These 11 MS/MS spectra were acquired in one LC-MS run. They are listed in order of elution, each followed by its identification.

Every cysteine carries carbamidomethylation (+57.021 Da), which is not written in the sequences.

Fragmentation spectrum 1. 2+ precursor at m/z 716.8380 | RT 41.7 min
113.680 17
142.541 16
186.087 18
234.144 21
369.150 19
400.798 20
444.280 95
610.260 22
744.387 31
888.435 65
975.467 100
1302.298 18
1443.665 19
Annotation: 234.144 -> y_2 +SK, 444.280 -> y_4 +PL, 744.387 -> y_7 +GDQ, 888.435 -> y_9 +GS, 975.467 -> y_10 +S, 186.087 -> b_2 +AN, 369.150 -> b_4-H2O
Sequence: ANNSASGSGDQPLSK, probability 0.90
Monoisotopic mass: 1431.6590 Da | Precursor error: +1.7 ppm | From protein: Aspartate--tRNA ligase, cytoplasmic (TRIADDRAFT_56497, B3RYB0)

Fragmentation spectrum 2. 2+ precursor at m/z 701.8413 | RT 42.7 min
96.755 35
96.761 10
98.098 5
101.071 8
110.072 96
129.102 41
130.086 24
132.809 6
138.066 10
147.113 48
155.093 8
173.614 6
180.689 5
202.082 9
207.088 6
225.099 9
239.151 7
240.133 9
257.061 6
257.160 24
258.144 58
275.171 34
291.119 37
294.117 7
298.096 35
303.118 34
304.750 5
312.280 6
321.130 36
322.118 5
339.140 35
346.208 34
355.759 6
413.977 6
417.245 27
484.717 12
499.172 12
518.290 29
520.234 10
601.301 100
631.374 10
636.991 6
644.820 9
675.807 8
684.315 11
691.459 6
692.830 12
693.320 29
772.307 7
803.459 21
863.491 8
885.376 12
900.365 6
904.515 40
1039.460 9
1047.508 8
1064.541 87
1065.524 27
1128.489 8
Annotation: 147.113 -> y_1 +K, 275.171 -> y_2 +Q, 346.208 -> y_3 +A, 417.245 -> y_4 +A, 518.290 -> y_5 +T, 631.374 -> y_6 +L, 803.459 -> y_8 +TA, 904.515 -> y_9 +T, 1064.541 -> y_10 +C, 601.301 -> y_11++ +H, 644.820 -> y_12++ +S, 202.082 -> b_2 +NS, 339.140 -> b_3 +H, 499.172 -> b_4 +C, 772.307 -> b_7 +TTA, 885.376 -> b_8 +L, 129.102 -> y_1-H2O, 130.086 -> y_1-NH3, 257.160 -> y_2-H2O, 258.144 -> y_2-NH3, 1047.508 -> y_10-NH3, 321.130 -> b_3-H2O, 322.118 -> b_3-NH3, 484.717 -> b_9-H2O++, 1039.460 -> b_10-H2O, 520.234 -> b_10-H2O++, 692.830 -> p-H2O++, 693.320 -> p-NH3++, 207.088 -> int(SH-H2O), 225.099 -> int(SH), 298.096 -> int(HC), 101.071 -> imm Q, 110.072 -> imm H
Sequence: NSHCTTALTAAQK, probability 0.99
Monoisotopic mass: 1401.6671 Da | Precursor error: +0.7 ppm | From protein: Carboxypeptidase (TRIADDRAFT_64355, B3SBA1)

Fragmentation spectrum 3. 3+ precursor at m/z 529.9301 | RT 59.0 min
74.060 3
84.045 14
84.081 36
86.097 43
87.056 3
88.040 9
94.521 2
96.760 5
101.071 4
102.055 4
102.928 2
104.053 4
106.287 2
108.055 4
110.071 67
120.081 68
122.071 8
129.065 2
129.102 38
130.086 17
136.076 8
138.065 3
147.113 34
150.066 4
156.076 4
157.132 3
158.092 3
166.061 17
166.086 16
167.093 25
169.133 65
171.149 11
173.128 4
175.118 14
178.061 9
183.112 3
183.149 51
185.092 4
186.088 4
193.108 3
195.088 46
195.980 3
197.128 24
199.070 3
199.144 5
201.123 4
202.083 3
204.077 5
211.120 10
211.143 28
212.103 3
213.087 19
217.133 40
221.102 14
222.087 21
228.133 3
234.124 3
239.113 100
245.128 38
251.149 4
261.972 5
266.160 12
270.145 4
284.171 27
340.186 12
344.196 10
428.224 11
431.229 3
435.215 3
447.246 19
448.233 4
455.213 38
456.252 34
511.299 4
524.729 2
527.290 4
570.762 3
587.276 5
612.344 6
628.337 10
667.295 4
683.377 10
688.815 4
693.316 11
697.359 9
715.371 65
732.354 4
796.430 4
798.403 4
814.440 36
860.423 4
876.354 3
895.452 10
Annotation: 147.113 -> y_1 +K, 74.060 -> y_1++, 284.171 -> y_2 +H, 511.299 -> y_4 +NL, 612.344 -> y_5 +T, 683.377 -> y_6 +A, 798.403 -> y_7 +D, 895.452 -> y_8 +P, 448.233 -> y_8++, 239.113 -> b_2 +TH, 693.316 -> b_6, 129.102 -> y_1-H2O, 130.086 -> y_1-NH3, 266.160 -> y_2-H2O, 221.102 -> b_2-H2O, 211.120 -> a_2, 340.186 -> int(PLE), 455.213 -> int(PLED), 667.295 -> int(PLEDPD), 84.045 -> imm E-H2O, 84.081 -> imm K-NH3, 86.097 -> imm L/I, 87.056 -> imm N, 88.040 -> imm D, 102.055 -> imm E, 110.071 -> imm H
Sequence: THPLEDPDATNLHK, probability 0.99
Monoisotopic mass: 1586.7689 Da | Precursor error: -0.3 ppm | From protein: SEC7 domain-containing protein (TRIADDRAFT_36208, B3S0X5)
Apparently also in the isolation window: FPVSTVSGHK [z=2] - 245.128 -> b_2, 344.196 -> b_3, 428.224 -> y_4, 431.229 -> b_4, 527.290 -> y_5, 628.337 -> y_6, 715.371 -> y_7, 814.440 -> y_8

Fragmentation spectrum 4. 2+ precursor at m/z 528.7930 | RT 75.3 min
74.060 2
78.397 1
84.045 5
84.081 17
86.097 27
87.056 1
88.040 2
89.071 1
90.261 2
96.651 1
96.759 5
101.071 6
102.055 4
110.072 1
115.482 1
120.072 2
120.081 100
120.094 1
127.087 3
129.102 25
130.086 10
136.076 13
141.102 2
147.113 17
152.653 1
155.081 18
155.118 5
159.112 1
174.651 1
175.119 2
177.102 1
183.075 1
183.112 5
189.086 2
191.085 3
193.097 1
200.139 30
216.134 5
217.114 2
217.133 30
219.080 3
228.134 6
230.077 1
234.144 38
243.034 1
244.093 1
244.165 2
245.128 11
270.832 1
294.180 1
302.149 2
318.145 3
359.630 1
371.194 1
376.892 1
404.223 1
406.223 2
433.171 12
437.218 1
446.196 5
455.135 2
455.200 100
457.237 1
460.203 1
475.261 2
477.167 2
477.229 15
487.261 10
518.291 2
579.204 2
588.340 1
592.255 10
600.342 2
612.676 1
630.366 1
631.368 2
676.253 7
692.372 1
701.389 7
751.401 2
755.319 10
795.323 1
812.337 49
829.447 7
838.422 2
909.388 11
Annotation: 175.119 -> y_1 +R, 487.261 -> y_4 +PNT, 600.342 -> y_5 +L, 701.389 -> y_6 +T, 829.447 -> y_7 +Q, 228.134 -> b_2 +NI, 457.237 -> b_4 +QT, 406.223 -> y_7-H2O++, 87.056 -> a_1, 200.139 -> a_2, 74.060 -> imm T, 84.045 -> imm Q-NH3, 86.097 -> imm L/I, 101.071 -> imm Q
Sequence: NIQTLPNTR, probability 0.90
Monoisotopic mass: 1055.5724 Da | Precursor error: -0.9 ppm | From protein: EDR1/CTR1/ARMC3-like peptidase-like domain-containing protein (TRIADDRAFT_57401, B3RZC4)
Apparently also in the isolation window: FPGYDNESK [z=2] - 147.113 -> y_1, 234.144 -> y_2, 245.128 -> b_2, 302.149 -> b_3, 477.229 -> y_4, 592.255 -> y_5, 755.319 -> y_6, 812.337 -> y_7, 909.388 -> y_8

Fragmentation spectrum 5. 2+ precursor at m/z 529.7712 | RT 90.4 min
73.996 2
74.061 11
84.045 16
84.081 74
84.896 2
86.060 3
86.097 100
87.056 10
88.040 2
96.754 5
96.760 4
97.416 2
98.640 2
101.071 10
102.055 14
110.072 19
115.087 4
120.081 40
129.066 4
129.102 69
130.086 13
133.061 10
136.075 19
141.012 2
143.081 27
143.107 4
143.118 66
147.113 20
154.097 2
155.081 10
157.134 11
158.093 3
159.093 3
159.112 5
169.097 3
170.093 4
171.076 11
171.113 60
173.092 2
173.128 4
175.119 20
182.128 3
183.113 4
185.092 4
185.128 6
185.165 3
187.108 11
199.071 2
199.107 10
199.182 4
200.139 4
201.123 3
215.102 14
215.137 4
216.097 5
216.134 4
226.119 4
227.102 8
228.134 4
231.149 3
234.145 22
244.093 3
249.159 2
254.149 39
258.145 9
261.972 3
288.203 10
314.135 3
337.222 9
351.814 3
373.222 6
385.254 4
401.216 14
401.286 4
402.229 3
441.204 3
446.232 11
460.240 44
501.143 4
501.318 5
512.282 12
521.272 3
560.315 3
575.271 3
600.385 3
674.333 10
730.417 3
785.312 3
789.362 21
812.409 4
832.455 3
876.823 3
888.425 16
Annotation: 147.113 -> y_1 +K, 234.145 -> y_2 +S, 460.240 -> y_4 +PE, 575.271 -> y_5 +D, 674.333 -> y_6 +V, 789.362 -> y_7 +D, 888.425 -> y_8 +V, 171.113 -> b_2 +VA, 129.102 -> y_1-H2O, 130.086 -> y_1-NH3, 216.134 -> y_2-H2O, 143.118 -> a_2, 314.135 -> int(PES), 84.045 -> imm E-H2O, 84.081 -> imm K-NH3, 88.040 -> imm D, 102.055 -> imm E
Sequence: VAVDVDPESK, probability 0.99
Monoisotopic mass: 1057.5292 Da | Precursor error: -1.2 ppm | From protein: Aconitate hydratase, mitochondrial (TRIADDRAFT_35443, B3RMW1)

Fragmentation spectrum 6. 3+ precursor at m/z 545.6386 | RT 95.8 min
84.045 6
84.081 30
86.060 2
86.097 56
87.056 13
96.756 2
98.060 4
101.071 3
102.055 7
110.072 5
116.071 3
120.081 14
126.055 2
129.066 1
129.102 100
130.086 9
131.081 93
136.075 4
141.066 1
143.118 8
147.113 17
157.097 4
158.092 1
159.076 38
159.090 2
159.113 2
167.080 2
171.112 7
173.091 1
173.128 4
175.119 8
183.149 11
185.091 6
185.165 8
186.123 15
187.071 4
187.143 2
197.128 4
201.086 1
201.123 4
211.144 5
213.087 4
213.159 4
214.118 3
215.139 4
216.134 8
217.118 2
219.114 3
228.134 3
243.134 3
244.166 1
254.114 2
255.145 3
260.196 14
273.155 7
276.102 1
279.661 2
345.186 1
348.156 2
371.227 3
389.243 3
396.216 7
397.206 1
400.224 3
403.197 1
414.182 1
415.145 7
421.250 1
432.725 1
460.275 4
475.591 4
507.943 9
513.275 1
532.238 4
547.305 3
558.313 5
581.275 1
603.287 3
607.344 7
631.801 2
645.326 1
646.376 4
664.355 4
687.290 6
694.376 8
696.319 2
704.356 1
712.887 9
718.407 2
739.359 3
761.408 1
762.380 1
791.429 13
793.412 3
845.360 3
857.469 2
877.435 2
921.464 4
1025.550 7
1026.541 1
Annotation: 175.119 -> y_1 +R, 421.250 -> y_3 +VF, 558.313 -> y_4 +H, 279.661 -> y_4++, 1025.550 -> y_8, 513.275 -> y_8++, 664.355 -> y_11++ +SSK, 712.887 -> y_12++ +P, 475.591 -> y_12+++, 761.408 -> y_13++ +P, 507.943 -> y_13+++, 211.144 -> b_2 +IP, 158.092 -> y_1-NH3, 183.149 -> a_2, 84.045 -> imm E-H2O, 84.081 -> imm K-NH3, 86.097 -> imm L/I, 101.071 -> imm Q, 102.055 -> imm E, 110.072 -> imm H, 120.081 -> imm F
Sequence: IPPSSKPEIQHVFR, probability 0.99
Monoisotopic mass: 1633.8940 Da | Precursor error: -0.0 ppm | From protein: Dolichyl-diphosphooligosaccharide--protein glycosyltransferase subunit 2 (TRIADDRAFT_64329, B3SAA0)
Apparently also in the isolation window: VAGAM(ox)VGELTK [z=2] - 147.113 -> y_1, 171.112 -> b_2, 228.134 -> b_3, 547.305 -> y_5, 646.376 -> y_6, 793.412 -> y_7, 921.464 -> y_9

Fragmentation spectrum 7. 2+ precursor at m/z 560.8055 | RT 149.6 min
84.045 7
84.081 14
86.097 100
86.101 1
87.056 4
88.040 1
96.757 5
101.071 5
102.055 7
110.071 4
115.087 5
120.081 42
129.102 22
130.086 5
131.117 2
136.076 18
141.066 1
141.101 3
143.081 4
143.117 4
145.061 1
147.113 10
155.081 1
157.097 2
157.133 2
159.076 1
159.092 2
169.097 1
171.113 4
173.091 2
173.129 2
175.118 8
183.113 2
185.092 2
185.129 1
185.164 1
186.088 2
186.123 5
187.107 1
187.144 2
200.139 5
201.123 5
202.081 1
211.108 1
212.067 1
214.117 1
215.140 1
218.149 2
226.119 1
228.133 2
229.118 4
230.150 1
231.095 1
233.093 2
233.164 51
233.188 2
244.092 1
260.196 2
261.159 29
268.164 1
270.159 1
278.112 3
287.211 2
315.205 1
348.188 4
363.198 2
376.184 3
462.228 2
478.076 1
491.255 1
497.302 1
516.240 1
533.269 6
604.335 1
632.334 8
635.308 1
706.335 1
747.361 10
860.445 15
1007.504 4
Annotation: 147.113 -> y_1 +K, 348.188 -> y_3 +SN, 462.228 -> y_4 +N, 533.269 -> y_5 +A, 632.334 -> y_6 +V, 747.361 -> y_7 +D, 1007.504 -> y_9 +FL, 261.159 -> b_2 +IF, 860.445 -> b_8, 129.102 -> y_1-H2O, 130.086 -> y_1-NH3, 516.240 -> y_5-NH3, 233.164 -> a_2, 143.117 -> int(VA-CO), 171.113 -> int(VA), 186.088 -> int(AN), 201.123 -> int(LD-CO), 202.081 -> int(NS), 229.118 -> int(LD), 376.184 -> int(FLD), 84.081 -> imm K-NH3, 86.097 -> imm L/I, 87.056 -> imm N, 88.040 -> imm D, 120.081 -> imm F
Sequence: IFLDVANSNK, probability 0.99
Monoisotopic mass: 1119.5924 Da | Precursor error: +3.6 ppm | From protein: SnoaL-like domain-containing protein (TRIADDRAFT_63888, B3RW03)

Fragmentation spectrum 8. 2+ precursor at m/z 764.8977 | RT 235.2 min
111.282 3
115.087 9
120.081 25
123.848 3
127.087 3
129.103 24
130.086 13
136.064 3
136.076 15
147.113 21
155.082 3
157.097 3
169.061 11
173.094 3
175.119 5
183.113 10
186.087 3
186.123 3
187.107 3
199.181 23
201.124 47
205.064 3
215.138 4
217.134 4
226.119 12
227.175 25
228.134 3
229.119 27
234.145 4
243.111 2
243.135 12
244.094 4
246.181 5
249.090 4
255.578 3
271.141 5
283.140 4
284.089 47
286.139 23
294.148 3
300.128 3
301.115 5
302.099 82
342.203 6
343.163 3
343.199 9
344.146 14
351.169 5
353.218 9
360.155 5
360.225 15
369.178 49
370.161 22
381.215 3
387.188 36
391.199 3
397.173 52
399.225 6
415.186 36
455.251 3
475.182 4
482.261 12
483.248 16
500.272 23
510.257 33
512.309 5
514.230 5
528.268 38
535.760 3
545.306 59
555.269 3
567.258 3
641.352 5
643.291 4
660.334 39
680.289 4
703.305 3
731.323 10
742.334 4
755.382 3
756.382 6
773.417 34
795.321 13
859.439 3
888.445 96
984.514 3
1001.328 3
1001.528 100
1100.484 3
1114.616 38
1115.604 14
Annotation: 147.113 -> y_1 +K, 246.181 -> y_2 +V, 360.225 -> y_3 +N, 545.306 -> y_5 +GQ, 660.334 -> y_6 +D, 773.417 -> y_7 +I, 888.445 -> y_8 +D, 1001.528 -> y_9 +L, 1114.616 -> y_10 +L, 302.099 -> b_3 +EGD, 415.186 -> b_4 +L, 528.268 -> b_5 +L, 641.352 -> b_6 +L, 756.382 -> b_7 +D, 129.103 -> y_1-H2O, 130.086 -> y_1-NH3, 343.199 -> y_3-NH3, 169.061 -> b_2-H2O, 284.089 -> b_3-H2O, 397.173 -> b_4-H2O, 510.257 -> b_5-H2O, 387.188 -> a_4, 500.272 -> a_5, 186.087 -> int(GQ), 199.181 -> int(LL-CO), 201.124 -> int(DL-CO), 227.175 -> int(LL), 229.119 -> int(DL), 243.111 -> int(QN), 286.139 -> int(GDL), 301.115 -> int(DGQ), 342.203 -> int(DLL), 344.146 -> int(DID), 399.225 -> int(GDLL)
Sequence: EGDLLLDIDGQNVK, probability 0.99
Monoisotopic mass: 1527.7781 Da | Precursor error: +1.8 ppm | From protein: Uncharacterized protein (TRIADDRAFT_24598, B3RUE9)

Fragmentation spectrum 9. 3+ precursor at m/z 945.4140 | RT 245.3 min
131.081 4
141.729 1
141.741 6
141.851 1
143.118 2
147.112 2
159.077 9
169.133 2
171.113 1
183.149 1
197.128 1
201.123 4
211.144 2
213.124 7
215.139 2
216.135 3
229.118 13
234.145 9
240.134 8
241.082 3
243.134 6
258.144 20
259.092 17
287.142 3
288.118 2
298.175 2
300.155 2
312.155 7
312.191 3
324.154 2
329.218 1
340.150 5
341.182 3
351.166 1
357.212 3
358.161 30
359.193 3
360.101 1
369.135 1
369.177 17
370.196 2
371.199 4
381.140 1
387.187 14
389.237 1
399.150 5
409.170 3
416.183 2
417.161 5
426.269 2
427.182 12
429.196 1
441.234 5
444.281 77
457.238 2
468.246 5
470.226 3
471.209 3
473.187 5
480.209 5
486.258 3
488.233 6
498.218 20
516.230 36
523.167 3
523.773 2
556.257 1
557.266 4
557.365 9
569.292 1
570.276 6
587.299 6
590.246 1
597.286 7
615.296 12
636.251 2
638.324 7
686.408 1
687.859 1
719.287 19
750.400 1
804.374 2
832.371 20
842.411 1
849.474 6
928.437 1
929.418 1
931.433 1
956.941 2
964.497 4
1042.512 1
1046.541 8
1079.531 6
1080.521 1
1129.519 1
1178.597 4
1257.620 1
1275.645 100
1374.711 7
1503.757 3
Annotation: 147.112 -> y_1 +K, 750.400 -> y_6, 1046.541 -> y_9 +PAQ, 523.773 -> y_9++, 842.411 -> y_16++, 928.437 -> y_18++ +GD, 956.941 -> y_19++ +G, 287.142 -> b_2 +(ac)-ML, 416.183 -> b_3 +E
Sequence: (ac)-MLEDDFEGGDAGASSTYPAQCSSLRK, probability 0.90
Monoisotopic mass: 2833.2171 Da | Precursor error: +1.1 ppm | From protein: Eukaryotic translation initiation factor 5A (TRIADDRAFT_27257, B3RZU6)
Apparently also in the isolation window: SAVEEVPVDDYEIPLSK [z=2] - 159.077 -> b_2, 234.145 -> y_2, 258.144 -> b_3, 387.187 -> b_4, 444.281 -> y_4, 516.230 -> b_5, 557.365 -> y_5, 615.296 -> b_6, 686.408 -> y_6, 849.474 -> y_7, 964.497 -> y_8, 1079.531 -> y_9, 1178.597 -> y_10, 1275.645 -> y_11, 1374.711 -> y_12, 1503.757 -> y_13

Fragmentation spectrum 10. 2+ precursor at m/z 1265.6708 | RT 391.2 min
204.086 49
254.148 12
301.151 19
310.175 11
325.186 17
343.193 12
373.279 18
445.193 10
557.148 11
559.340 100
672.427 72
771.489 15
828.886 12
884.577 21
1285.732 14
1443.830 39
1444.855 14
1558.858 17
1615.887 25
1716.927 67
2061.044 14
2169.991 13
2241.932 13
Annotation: 373.279 -> y_3 +LLK, 559.340 -> y_5 +GE, 672.427 -> y_6 +I, 771.489 -> y_7 +V, 884.577 -> y_8 +L, 1443.830 -> y_14, 1558.858 -> y_15 +D, 1615.887 -> y_16 +G, 1716.927 -> y_17 +T, 343.193 -> b_4, 254.148 -> b_3-H2O, 325.186 -> b_4-H2O, 301.151 -> int(TAQ), 445.193 -> int(DDIT)
Sequence: VATAQDDITGDGTTSNVLVIGELLK, probability 0.90
Monoisotopic mass: 2529.3174 Da | Precursor error: +3.8 ppm | From protein: T-complex protein 1 subunit zeta (TRIADDRAFT_38421, B3SAN6)

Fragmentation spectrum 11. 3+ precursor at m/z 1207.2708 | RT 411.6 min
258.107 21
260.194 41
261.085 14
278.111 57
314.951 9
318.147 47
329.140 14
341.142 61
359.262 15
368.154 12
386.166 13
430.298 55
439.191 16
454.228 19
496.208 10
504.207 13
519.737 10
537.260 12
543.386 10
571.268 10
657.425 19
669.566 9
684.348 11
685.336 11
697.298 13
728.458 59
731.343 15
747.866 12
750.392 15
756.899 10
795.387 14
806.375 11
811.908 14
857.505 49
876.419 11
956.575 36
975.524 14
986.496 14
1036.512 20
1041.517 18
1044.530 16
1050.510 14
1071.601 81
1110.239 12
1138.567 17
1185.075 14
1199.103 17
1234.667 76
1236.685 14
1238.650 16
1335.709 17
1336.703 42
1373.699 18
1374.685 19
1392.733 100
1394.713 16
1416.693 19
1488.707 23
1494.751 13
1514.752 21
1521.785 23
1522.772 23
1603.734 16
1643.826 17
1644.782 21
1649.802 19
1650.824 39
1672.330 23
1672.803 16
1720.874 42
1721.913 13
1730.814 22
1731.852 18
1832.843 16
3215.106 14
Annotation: 260.194 -> y_2 +LK, 359.262 -> y_3 +V, 430.298 -> y_4 +A, 543.386 -> y_5 +L, 657.425 -> y_6 +N, 728.458 -> y_7 +A, 857.505 -> y_8 +E, 956.575 -> y_9 +V, 1071.601 -> y_10 +D, 1234.667 -> y_11 +Y, 1335.709 -> y_12 +T, 1392.733 -> y_13 +G, 1521.785 -> y_14 +E, 1720.874 -> y_16 +AQ, 1394.713 -> y_25++, 278.111 -> b_2 +YN, 504.207 -> b_4 +PE, 731.343 -> b_6 +NL, 1044.530 -> b_9 +TVL, 1514.752 -> b_13, 1643.826 -> b_14 +E, 261.085 -> b_2-NH3, 1041.517 -> b_18-NH3++, 1185.075 -> b_21-NH3++, 258.107 -> int(EQ), 341.142 -> int(NPE), 368.154 -> int(EQQ-H2O), 386.166 -> int(EQQ), 454.228 -> int(PENL)
Sequence: YNPENLTVLHAYVEQQAQEGTYDVEANLAVLK, probability 0.99
Monoisotopic mass: 3618.7842 Da | Precursor error: +1.8 ppm | From protein: Eukaryotic translation initiation factor 3 subunit K (TRIADDRAFT_61914, B3SCB7)

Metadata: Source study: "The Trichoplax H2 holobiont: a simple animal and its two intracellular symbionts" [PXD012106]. The sample analysed here came from Trichoplax sp. H2. FASP digestion of pooled Trichoplax (10 or 30 animals), 0.8-3 ug peptide, nanoLC 75 cm C18 column with 460 min gradient, Q Exactive Plus. The proteins were cleaved with trypsin. Peptide fragmentation: HCD.